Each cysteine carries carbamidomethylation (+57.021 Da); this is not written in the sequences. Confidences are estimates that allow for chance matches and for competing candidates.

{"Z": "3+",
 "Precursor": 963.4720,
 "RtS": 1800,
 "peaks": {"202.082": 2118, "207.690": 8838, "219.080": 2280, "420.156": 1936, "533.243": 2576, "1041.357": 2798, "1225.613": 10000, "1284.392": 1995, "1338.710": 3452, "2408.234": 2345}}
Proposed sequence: MSSNIVSNGISMTDILGSTSQDVKEFK
Match confidence: toss-up, 60%
Also possible: none in contention
Fragment matches: int(SN) at 202.082 | b2+ at 219.080 | b4+ at 420.156 | b5+ at 533.243 | y11+ at 1225.613 | y12+ at 1338.710

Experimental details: The sample analysed here came from Homo sapiens. Sample details: strain: HEK293; material: immunoprecipitated Myc-VASP gel band; genotype: overexpression of Myc-tagged human VASP; treatment: MG-132; dose: 10 µM; time: 1 h; extract: Myc immunoprecipitation. The peptides result from digestion with trypsin. Acquisition details: instrument Q Exactive HF, fragmentation HCD.